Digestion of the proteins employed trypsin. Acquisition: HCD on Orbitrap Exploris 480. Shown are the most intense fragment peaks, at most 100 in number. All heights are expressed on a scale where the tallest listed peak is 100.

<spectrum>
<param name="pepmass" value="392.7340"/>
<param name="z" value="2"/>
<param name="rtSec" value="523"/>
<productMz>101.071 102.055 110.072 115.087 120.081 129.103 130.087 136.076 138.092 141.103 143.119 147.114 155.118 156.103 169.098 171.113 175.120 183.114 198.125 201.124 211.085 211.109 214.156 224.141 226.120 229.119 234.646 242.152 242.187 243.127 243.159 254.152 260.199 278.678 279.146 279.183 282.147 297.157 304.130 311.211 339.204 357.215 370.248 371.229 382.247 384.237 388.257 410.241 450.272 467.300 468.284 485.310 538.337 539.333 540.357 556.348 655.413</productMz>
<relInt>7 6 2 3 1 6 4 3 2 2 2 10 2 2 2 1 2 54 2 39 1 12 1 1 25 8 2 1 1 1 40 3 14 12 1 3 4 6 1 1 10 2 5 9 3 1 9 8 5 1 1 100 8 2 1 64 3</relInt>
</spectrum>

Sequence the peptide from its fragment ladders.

A neutral mass of 783.453 Da follows from the precursor at m/z 392.7340 with charge 2+.

y series (read from the C-terminus; start 19.018, water plus a proton):
y1 147.114: +128.096 = K
y2 260.199: +113.085 = L/I
y3 388.257: +128.058 = Q
y4 485.310: +97.053 = P
y5 556.348: +71.038 = A
y6 655.413: +99.065 = V
Final y -> MH+: 129.05 = E

It matches EVAPQIK, which is 783.449 Da by calculation. These steps cannot tell L from I.

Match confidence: 99%
Matched peaks:
  485.31 y(4)
  556.35 y(5)
  243.16 y(4)++
  201.12 a(2)
  226.12 int(PQ)
  260.20 y(2)
  278.68 y(5)++
  211.11 b(2)-H2O
  339.20 int(PQI)
  147.11 y(1)
  371.23 y(3)-NH3
  388.26 y(3)
  229.12 b(2)
  410.24 int(APQI)
  101.07 Q immonium
  297.16 int(APQ)
  102.06 a(1)
  129.10 y(1)-H2O
  370.25 y(3)-H2O
  282.15 b(3)-H2O
  130.09 y(1)-NH3
  655.41 y(6)
  141.10 int(AP-CO)
  198.13 int(PQ-CO)
  169.10 int(AP)
  143.12 int(VA-CO)
  234.65 y(4)-NH3++
  214.16 int(QI-CO)
  171.11 int(VA)
  242.15 int(QI)
  242.19 y(2)-H2O
  467.30 y(4)-H2O
  468.28 y(4)-NH3